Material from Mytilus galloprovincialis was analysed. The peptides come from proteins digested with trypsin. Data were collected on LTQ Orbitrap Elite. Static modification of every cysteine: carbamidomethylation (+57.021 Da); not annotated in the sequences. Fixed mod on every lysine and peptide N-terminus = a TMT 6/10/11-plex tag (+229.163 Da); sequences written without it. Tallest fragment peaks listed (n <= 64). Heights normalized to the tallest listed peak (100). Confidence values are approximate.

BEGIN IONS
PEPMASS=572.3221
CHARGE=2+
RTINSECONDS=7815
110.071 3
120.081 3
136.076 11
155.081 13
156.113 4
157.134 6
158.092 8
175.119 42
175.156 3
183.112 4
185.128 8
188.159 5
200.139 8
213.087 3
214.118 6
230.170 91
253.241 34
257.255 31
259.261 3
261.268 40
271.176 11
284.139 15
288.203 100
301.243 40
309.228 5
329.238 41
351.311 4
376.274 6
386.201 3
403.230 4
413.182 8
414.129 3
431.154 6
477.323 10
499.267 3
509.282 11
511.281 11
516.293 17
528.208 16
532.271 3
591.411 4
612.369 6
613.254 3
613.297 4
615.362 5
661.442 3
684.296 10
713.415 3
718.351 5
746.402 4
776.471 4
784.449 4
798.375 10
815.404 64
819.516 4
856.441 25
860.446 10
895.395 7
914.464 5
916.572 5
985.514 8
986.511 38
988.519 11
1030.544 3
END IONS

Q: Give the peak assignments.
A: y1 +R = 175.12, y2 +L = 288.20, y3 +D = 403.23, y4 +E = 532.27, y5 +W = 718.35, y6 +P = 815.40, b1 +V = 329.24, b3 +PW = 612.37, b5 +ED = 856.44, y1-NH3 = 158.09, y2-NH3 = 271.18, y3-NH3 = 386.20, y6-NH3 = 798.38, a1 = 301.24, internal-PW = 284.14, internal-PWE = 413.18, internal-WED = 431.15, internal-PWED = 528.21, whole tag = 230.17

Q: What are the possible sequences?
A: VPWEDLR
Probability: 0.99

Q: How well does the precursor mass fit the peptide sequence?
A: Calculated m/z 572.3216 implies an error of +0.8 ppm.

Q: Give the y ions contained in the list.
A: y1, y2, y3, y4, y5 and y6.

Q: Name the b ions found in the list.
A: b1, b3 and b5.